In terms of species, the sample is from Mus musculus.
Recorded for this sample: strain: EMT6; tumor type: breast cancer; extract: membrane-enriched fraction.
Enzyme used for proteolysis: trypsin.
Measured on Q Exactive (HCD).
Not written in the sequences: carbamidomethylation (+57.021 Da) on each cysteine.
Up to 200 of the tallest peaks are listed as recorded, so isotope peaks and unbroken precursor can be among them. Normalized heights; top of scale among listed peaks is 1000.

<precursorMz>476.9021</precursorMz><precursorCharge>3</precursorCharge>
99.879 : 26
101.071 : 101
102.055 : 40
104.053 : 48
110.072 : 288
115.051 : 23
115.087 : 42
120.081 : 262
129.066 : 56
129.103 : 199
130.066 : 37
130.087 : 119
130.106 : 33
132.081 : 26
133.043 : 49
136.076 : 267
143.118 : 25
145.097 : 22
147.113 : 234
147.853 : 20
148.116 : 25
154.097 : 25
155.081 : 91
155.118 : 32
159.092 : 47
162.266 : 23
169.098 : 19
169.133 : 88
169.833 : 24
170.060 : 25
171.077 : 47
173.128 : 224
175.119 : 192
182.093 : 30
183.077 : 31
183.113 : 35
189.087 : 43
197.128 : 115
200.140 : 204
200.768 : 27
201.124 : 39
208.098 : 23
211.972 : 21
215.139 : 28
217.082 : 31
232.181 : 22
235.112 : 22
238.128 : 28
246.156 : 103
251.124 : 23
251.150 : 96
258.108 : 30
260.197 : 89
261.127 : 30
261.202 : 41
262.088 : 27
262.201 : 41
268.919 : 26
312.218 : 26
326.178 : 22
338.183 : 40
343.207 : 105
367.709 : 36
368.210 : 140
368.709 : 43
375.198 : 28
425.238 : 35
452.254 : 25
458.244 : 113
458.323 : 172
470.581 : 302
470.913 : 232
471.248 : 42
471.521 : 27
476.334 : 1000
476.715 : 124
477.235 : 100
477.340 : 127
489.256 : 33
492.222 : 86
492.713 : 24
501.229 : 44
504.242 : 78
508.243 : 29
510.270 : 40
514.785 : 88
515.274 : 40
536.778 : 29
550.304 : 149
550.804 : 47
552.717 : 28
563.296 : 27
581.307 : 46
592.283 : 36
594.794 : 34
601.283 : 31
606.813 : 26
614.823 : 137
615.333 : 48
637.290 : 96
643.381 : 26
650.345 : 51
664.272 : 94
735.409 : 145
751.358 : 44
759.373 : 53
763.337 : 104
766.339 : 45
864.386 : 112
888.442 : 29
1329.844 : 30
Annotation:
y1+ +R	175.119
y2+ +A	246.156
y3+ +E	375.198
y4+ +E	504.242
y5+ +C	664.272
y6+ +V	763.337
y7+ +T	864.386
y8++ +H	501.229
y10++ +SL	601.283
b10++	592.283
y8-H2O++	492.222
y8-NH3++	492.713
a2+	200.140
internal SLH	338.183
immonium E	102.055
immonium H	110.072
immonium C(cam)	133.043
Top hit: NLSLHTVCEEAR
Probability correct: 99%
Other possibilities: nothing close
Modifications: only the fixed ones
Mass error: +1.2 ppm
Explained intensity: 18%
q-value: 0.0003
From protein: Lipoyl synthase, mitochondrial (Lias, Q99M04)
Residues: 98-109
Taxon: Mus musculus
Measured neutral mass: 1427.684 Da
Order taken from the database: N1-L2, S3-L4